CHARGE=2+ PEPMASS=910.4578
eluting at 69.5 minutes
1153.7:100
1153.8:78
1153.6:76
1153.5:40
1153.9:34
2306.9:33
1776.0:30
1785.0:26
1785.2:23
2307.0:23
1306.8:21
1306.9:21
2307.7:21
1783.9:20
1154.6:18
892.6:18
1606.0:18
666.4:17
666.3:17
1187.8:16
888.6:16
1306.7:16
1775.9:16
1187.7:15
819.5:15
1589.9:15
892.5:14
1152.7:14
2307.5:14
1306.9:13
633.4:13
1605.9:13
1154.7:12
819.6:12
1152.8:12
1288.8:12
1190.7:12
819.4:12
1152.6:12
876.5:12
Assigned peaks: 819.5 [y7] | 1190.7 [y11] | 1606.0 [y15] | 888.6 [b9] | 1288.8 [b13]
Possible peptides:
1) TITISNSGNLSEAEVER, 90%
Chemical formula: C74H126N22O31 | Theoretical neutral mass: 1818.8959 Da | Matched intensity: 8% | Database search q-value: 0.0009 | Residues the ladder does not order: T1-I2, T3-N6, S7-N9, S11-A13, E14-R17

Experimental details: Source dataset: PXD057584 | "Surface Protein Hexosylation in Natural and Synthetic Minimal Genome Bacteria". Species listed for the study: Mycoplasmoides genitalium G37 and Mycoplasma mycoides subsp. capri str. GM12. Conditions of this sample: strain: JCVI-Syn3A; material: membrane-enriched cell fraction; genotype: synthetic minimal genome; medium: SP4 medium with 3 mg/mL maltose; time: stationary phase; extract: trypsin/Lys-C digest, C18 cleanup. Proteolysis was carried out with trypsin. Data acquired on LTQ Orbitrap Velos Pro. Fragment tolerance: 0.5 m/z.